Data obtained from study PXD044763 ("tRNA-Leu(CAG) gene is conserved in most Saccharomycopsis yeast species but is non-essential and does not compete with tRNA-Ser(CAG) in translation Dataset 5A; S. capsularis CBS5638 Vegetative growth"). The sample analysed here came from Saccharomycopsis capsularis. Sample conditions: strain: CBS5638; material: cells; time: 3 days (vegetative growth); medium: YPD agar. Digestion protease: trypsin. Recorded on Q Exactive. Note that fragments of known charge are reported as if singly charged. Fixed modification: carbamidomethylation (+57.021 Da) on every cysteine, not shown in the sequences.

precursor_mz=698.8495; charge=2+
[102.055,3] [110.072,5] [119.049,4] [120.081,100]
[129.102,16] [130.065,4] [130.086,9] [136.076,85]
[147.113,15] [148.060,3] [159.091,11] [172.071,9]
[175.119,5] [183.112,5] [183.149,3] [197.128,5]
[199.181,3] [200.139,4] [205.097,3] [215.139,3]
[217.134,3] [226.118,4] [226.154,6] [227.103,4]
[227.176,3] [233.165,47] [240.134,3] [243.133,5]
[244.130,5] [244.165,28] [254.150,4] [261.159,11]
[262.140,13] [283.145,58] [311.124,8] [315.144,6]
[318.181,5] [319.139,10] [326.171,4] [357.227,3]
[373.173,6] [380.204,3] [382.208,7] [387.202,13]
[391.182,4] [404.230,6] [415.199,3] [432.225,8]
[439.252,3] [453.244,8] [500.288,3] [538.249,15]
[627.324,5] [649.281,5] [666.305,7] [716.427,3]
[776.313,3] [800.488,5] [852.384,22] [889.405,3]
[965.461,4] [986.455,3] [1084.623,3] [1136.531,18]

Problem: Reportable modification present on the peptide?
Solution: No, none.

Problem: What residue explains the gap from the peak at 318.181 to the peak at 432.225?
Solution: The peaks are 114.044 apart, matching asparagine (N) with residue mass 114.043.

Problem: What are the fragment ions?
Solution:
147.113,y1
262.140,y2
391.182,y3
538.249,y4
666.305,y5
852.384,y6
965.461,y7
1136.531,y9
261.159,b2
318.181,b3
432.225,b4
129.102,y1-H2O
130.086,y1-NH3
244.130,y2-H2O
373.173,y3-H2O
649.281,y5-NH3
415.199,b4-NH3
233.165,a2
404.230,a4
172.071,internal GN
205.097,internal FG
315.144,internal WQ
319.139,internal FGN
102.055,E immonium
120.081,F immonium
159.091,W immonium

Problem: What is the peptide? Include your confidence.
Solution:
- LFGNIWQFEDK (confidence 99%)

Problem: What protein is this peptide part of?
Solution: Mediator of RNA polymerase II transcription subunit 7 (DASC09_023240, A0AAV5QK59, Saccharomycopsis crataegensis), residues 107 to 117.

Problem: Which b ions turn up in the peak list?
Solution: b2, b3 and b4.